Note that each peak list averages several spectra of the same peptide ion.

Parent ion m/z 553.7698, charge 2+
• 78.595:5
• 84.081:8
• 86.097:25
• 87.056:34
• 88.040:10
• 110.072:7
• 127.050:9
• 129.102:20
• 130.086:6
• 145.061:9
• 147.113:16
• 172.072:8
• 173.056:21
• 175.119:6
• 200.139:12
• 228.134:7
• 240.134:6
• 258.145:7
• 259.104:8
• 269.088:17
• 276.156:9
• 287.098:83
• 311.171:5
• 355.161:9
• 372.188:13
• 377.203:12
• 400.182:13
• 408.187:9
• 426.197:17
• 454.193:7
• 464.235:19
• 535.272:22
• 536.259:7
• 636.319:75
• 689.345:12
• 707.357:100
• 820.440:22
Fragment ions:
| m/z | ion |
|---|---|
| 84.081 | K-NH3 immonium |
| 86.097 | L/I immonium |
| 87.056 | N immonium |
| 88.040 | a1 |
| 129.102 | y1-H2O |
| 130.086 | y1-NH3 |
| 145.061 | a2 |
| 147.113 | y1 |
| 172.072 | int. GN |
| 173.056 | b2 |
| 200.139 | int. NL-CO |
| 228.134 | int. NL |
| 258.145 | y2-H2O |
| 259.104 | a3 |
| 269.088 | b3-H2O |
| 276.156 | y2 |
| 287.098 | b3 |
| 372.188 | a4 |
| 377.203 | y3 |
| 400.182 | b4 |
| 454.193 | b5-NH3 |
| 464.235 | y4 |
| 535.272 | y5 |
| 636.319 | y6 |
| 689.345 | y7-H2O |
| 707.357 | y7 |
| 820.440 | y8 |
Peptide call: N[Deamidated]GNLATASTEK, 95%
Modifications: deamidation on N1
Elemental formula: C44H75N13O20
Theoretical neutral mass: 1105.5251 Da
Intensity explained: 88%
Protein: Hydrogenase-1 large chain (hyaB, P0ACD8)
Protein positions: 479-489
Protein's organism: Escherichia coli
Order not fixed by the main ion series: N1-G2

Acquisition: Sample from Escherichia coli. MS2 fragmentation method: HCD.